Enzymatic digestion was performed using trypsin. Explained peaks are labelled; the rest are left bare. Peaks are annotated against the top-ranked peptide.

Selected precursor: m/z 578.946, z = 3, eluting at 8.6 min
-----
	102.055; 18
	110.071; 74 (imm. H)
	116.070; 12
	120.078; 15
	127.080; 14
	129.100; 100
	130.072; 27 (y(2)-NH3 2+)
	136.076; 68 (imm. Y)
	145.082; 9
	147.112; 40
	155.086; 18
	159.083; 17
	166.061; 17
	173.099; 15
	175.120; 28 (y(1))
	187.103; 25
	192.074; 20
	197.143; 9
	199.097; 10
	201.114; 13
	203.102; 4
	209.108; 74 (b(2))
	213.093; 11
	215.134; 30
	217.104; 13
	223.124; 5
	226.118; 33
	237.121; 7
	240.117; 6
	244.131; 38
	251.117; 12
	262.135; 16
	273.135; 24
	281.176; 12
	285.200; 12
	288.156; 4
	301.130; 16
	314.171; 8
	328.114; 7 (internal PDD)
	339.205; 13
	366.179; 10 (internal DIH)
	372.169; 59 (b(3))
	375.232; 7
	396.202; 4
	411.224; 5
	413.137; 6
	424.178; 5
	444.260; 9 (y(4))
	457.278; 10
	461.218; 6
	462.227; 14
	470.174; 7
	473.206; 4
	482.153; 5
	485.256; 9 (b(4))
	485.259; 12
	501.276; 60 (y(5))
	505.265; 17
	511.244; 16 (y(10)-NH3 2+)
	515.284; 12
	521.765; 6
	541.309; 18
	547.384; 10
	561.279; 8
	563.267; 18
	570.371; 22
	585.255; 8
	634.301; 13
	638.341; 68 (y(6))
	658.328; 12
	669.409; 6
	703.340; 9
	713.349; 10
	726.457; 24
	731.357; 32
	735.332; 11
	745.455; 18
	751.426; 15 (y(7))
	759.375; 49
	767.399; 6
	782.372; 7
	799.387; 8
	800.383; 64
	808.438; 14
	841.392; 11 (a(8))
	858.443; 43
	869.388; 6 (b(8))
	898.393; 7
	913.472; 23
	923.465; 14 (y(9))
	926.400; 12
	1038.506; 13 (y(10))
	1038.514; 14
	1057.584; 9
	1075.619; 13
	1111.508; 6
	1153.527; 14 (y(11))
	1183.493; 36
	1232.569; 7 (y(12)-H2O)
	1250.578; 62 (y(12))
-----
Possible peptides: {"AHYIPDDGDIHGAPTR": "99%"}
Formula: C75H111N23O25 | Theoretical neutral mass: 1733.8121 Da | Bond coverage: 12 of 15 | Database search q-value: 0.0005 | Neutral mass: 1733.816 Da | Residues the ladder does not order: A1-H2, A13-T15